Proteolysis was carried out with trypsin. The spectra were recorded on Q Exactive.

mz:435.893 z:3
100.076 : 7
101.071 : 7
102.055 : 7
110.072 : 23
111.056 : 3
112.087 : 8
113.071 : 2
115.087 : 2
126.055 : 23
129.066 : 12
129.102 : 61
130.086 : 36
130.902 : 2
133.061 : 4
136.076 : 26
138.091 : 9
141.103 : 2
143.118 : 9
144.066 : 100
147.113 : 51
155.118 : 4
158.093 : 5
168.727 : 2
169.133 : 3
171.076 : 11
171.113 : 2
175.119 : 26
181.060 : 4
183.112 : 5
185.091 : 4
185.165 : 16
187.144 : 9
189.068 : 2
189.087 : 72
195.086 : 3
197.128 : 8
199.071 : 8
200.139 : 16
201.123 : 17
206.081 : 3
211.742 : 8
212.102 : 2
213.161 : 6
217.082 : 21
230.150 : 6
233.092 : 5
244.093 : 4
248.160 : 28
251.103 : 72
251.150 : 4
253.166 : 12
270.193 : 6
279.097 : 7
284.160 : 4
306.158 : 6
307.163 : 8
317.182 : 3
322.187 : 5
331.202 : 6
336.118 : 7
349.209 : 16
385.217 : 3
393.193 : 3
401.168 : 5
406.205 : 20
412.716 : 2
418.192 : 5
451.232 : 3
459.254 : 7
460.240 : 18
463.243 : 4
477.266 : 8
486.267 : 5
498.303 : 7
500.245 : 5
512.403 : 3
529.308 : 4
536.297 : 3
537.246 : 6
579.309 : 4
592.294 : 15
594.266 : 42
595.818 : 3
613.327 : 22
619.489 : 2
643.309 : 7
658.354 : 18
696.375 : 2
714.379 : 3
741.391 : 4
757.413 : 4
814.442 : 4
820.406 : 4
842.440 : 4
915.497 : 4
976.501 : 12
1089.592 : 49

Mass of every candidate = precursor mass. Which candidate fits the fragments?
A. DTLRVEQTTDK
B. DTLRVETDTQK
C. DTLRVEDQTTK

Candidate C. Looking at matched b and y ions, we get 10 for A, 10 for B and 12 for C.

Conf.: confident, 99%
Annotated peaks:
imm Q	101.071
imm E	102.055
imm R-NH3	112.087
y1-H2O+	129.102
y1-NH3+	130.086
y1+	147.113
a2+	189.087
b2-H2O+	199.071
b2+	217.082
y2-H2O+	230.150
y2+	248.160
y3+	349.209
internal-RVE	385.217
b7-H2O++	406.205
y4-H2O+	459.254
y4-NH3+	460.240
y4+	477.266
b4+	486.267
internal-LRVE	498.303
internal-RVED	500.245
y9-H2O++	536.297
y5+	592.294
y10++	595.818
b6+	714.379
y7+	820.406
y8+	976.501
y9+	1089.592